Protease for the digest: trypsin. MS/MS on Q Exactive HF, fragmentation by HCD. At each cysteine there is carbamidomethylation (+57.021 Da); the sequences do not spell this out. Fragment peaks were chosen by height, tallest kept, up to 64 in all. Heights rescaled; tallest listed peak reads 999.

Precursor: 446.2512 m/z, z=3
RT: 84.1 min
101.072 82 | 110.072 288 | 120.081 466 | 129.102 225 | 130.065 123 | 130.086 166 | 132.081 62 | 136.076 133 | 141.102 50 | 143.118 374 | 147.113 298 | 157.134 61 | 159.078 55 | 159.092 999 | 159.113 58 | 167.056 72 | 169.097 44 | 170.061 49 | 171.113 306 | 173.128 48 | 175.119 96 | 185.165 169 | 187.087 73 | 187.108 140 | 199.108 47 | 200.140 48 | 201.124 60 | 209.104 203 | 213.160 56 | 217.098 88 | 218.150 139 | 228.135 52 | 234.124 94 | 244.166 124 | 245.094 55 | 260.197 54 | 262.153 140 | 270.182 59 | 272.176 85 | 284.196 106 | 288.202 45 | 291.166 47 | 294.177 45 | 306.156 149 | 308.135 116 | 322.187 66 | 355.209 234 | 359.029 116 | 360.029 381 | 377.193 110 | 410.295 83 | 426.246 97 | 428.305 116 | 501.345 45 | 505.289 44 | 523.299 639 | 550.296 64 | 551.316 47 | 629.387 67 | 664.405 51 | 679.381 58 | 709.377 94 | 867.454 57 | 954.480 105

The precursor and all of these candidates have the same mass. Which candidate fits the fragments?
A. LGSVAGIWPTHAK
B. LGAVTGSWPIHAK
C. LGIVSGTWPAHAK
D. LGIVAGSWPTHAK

C, i.e. LGIVSGTWPAHAK.

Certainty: 0.99
Ion assignments: 110.072: immonium H | 129.102: y1-H2O | 130.086: y1-NH3 | 141.102: PA-CO internal | 143.118: a2 | 147.113: y1 | 159.078: GT internal | 159.092: immonium W | 159.113: VS-CO internal | 169.097: PA internal | 171.113: b2 | 185.165: IV-CO internal | 187.108: VS internal | 200.140: y2-H2O | 201.124: y2-NH3 | 209.104: AH internal | 213.160: IV internal | 218.150: y2 | 262.153: y5²⁺ | 270.182: GIV internal | 284.196: b3 | 306.156: PAH internal | 355.209: y3 | 377.193: PAHA internal | 426.246: y4 | 523.299: y5 | 709.377: y6 | 867.454: y8 | 954.480: y9